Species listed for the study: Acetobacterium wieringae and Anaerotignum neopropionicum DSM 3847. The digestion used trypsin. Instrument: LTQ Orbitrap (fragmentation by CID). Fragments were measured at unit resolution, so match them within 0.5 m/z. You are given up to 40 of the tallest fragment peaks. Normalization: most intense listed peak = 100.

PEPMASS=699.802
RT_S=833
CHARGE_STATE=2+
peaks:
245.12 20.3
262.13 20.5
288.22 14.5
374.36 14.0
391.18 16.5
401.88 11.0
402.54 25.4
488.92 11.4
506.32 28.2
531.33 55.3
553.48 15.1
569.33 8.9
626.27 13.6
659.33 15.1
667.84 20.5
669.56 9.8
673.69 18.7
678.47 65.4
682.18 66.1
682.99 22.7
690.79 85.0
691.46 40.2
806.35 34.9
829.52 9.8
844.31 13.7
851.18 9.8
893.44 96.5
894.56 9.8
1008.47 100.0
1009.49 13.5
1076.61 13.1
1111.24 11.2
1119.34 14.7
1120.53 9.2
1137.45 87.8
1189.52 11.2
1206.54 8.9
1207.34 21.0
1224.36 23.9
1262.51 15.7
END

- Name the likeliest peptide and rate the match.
  1. FNEDSQM[Oxidation]ENIR [almost certain]

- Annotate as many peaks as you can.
  245.12 → b2-NH3
262.13 → b2
288.22 → y2
391.18 → b3
506.32 → b4
531.33 → y4
569.33 → y9++
626.27 → y10++
678.47 → y5
690.79 → p-H2O++
806.35 → y6
893.44 → y7
894.56 → y7 isotope
1008.47 → y8
1009.49 → y8 isotope
1137.45 → y9
1206.54 → b10-H2O
1224.36 → b10

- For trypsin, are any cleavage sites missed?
  Missed cleavages: none.

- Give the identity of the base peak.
  It is y8 at m/z 1008.47: the last 8 residues (DSQMENIR), charge 1+.

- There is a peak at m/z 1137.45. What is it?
  It is y9 at m/z 1137.45: the last 9 residues (EDSQMENIR), charge 1+.

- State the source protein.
  Chemotaxis protein CheA (FXB42_08955, A0A5D0WPC7, Acetobacterium wieringae), residues 208 to 218 (not unique: other genes encoding it, 2).